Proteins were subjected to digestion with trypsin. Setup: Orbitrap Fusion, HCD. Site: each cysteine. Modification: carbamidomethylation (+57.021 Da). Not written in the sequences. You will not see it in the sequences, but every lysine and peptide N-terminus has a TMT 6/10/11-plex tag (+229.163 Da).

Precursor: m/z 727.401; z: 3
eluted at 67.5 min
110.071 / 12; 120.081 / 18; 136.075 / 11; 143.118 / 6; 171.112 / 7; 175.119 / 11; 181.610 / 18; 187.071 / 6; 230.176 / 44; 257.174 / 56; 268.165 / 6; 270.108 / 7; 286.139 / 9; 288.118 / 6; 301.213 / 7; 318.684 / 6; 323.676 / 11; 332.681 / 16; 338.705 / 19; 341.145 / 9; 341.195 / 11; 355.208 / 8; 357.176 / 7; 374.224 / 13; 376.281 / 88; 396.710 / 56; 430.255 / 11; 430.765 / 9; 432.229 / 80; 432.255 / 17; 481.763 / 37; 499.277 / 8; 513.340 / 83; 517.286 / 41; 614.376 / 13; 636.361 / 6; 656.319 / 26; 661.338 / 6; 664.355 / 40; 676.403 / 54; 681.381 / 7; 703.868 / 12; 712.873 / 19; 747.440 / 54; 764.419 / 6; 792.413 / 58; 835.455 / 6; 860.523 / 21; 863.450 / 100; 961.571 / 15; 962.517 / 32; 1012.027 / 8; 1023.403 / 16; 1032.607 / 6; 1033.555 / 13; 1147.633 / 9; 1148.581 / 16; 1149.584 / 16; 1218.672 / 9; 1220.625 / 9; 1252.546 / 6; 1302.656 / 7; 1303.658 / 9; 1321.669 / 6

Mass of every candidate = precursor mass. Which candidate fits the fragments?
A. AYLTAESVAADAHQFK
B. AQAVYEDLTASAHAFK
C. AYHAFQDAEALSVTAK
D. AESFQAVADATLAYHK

D; AESFQAVADATLAYHK.

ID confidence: 99%
Fragment matches: 376.281 (y1 +K), 513.340 (y2 +H), 257.174 (y2^2+), 676.403 (y3 +Y), 338.705 (y3^2+), 747.440 (y4 +A), 374.224 (y4^2+), 860.523 (y5 +L), 430.765 (y5^2+), 961.571 (y6 +T), 1032.607 (y7 +A), 1147.633 (y8 +D), 1218.672 (y9 +A), 301.213 (b1 +A), 430.255 (b2 +E), 517.286 (b3 +S), 664.355 (b4 +F), 792.413 (b5 +Q), 863.450 (b6 +A), 962.517 (b7 +V), 1033.555 (b8 +A), 1148.581 (b9 +D), 499.277 (b3-H2O), 1302.656 (b11-H2O), 1303.658 (b11-NH3), 636.361 (a4), 764.419 (a5), 835.455 (a6), 143.118 (internal-AV-CO), 171.112 (internal-AV), 187.071 (internal-AD), 270.108 (internal-DAT-H2O), 286.139 (internal-VAD), 288.118 (internal-DAT), 357.176 (internal-AVAD), 110.071 (immonium H), 120.081 (immonium F), 136.075 (immonium Y), 1149.584 (b9 isotope)